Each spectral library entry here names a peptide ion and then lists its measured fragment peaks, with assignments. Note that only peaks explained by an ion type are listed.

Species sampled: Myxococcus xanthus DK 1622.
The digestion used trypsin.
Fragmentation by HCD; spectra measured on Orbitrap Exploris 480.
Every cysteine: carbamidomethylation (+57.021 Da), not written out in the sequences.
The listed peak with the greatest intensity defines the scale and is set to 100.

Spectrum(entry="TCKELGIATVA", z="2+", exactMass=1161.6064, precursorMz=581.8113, peakList=[(262.086, 20, "b2"), (272.164, 4, "y3-H2O"), (289.133, 3, "int CK"), (290.173, 7, "y3"), (343.199, 8, "y4-H2O"), (361.209, 5, "y4"), (390.180, 3, "b3"), (401.711, 9, "b7(2+)"), (437.229, 20, "b8(2+)"), (478.748, 100, "b9-H2O(2+)"), (487.754, 27, "b9(2+)"), (519.220, 13, "b4"), (528.283, 9, "b10-H2O(2+)"), (572.810, 7, "precursor-H2O(2+)"), (632.308, 18, "b5"), (671.320, 3, "b6-H2O"), (689.330, 18, "b6"), (774.420, 5, "a7"), (802.413, 34, "b7"), (845.453, 6, "a8"), (855.435, 7, "b8-H2O"), (873.450, 32, "b8"), (901.542, 9, "y9"), (956.487, 64, "b9-H2O"), (974.499, 45, "b9")])
Assignment confidence: 0.99

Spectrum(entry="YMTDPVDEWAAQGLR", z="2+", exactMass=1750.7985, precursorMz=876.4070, peakList=[(267.116, 65, "a2"), (288.205, 2, "y2"), (295.111, 40, "b2"), (312.155, 14, "int DPV"), (314.137, 3, "int TDP"), (330.114, 2, "int MTD-H2O"), (345.225, 13, "y3"), (348.122, 5, "int MTD"), (378.147, 3, "b3-H2O"), (396.158, 8, "b3"), (413.203, 2, "int TDPV"), (441.200, 6, "int PVDE"), (473.282, 10, "y4"), (493.177, 6, "b4-H2O"), (511.184, 16, "b4"), (544.321, 19, "y5"), (608.239, 3, "b5"), (612.313, 2, "y11-H2O(2+)"), (612.812, 3, "y11-NH3(2+)"), (615.359, 24, "y6"), (621.319, 41, "y11(2+)"), (678.834, 5, "y12(2+)"), (707.305, 3, "b6"), (801.439, 31, "y7"), (822.337, 2, "b7"), (867.406, 6, "precursor-H2O(2+)"), (930.480, 20, "y8"), (951.388, 2, "b8"), (952.392, 3, "b8+i"), (1045.506, 42, "y9"), (1144.575, 12, "y10"), (1241.630, 100, "y11"), (1356.660, 22, "y12"), (1457.705, 29, "y13")])
Assignment confidence: 0.99

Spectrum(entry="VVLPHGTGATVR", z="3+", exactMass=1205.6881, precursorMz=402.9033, peakList=[(257.161, 7, "y2-NH3"), (274.187, 24, "y2"), (348.201, 5, "int LPH"), (390.710, 17, "y8-H2O(2+)"), (399.715, 100, "y8(2+)"), (439.236, 41, "y9-H2O(2+)"), (448.241, 71, "y9(2+)"), (495.775, 7, "y10-H2O(2+)"), (496.275, 8, "y10-NH3(2+)"), (504.784, 26, "y10(2+)"), (554.319, 12, "y11(2+)"), (643.354, 3, "y7-H2O"), (661.363, 61, "y7"), (798.422, 22, "y8"), (895.476, 15, "y9")])
Assignment confidence: 0.99